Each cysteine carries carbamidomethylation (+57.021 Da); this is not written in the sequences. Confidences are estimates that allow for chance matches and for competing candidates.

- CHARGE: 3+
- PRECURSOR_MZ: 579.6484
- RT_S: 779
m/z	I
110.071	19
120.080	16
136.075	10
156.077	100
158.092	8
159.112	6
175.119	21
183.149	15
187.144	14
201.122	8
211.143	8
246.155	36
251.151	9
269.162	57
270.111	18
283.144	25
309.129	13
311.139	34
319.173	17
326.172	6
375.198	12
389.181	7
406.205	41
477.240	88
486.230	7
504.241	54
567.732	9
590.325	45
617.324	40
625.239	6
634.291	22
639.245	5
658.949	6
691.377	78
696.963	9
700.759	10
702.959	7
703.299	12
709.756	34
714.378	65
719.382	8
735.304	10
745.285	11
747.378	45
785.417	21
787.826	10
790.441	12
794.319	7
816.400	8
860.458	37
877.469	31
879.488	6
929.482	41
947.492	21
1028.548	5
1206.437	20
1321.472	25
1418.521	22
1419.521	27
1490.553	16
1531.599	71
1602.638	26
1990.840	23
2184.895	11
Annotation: y1 +R 175.119 | y3 +GS 319.173 | y4 +S 406.205 | y5 +A 477.240 | y6 +L 590.325 | y7 +T 691.377 | y8 +V 790.441 | y9 +S 877.469 | b4 309.129 | b7 +PLD 634.291 | b8 +L 747.378 | b9 +L 860.458 | b10 +S 947.492 | y1-NH3 158.092 | y4-NH3 389.181 | b10-H2O 929.482 | b11-H2O 1028.548 | a8 719.382 | internal PLD 326.172 | imm H 110.071
Matches:
  GGGHPLDLLSVTLASGSR [0.99]
Theoretical neutral mass: 1735.9217 Da; Intensity explained: 37%; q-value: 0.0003; Order not fixed by the main ion series: G1-H4, P5-D7, G16-S17

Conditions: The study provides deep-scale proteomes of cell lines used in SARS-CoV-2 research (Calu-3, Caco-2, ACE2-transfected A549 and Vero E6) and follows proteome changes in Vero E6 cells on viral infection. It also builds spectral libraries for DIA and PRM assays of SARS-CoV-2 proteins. For digestion, trypsin was used. Data were collected on Orbitrap Fusion Lumos.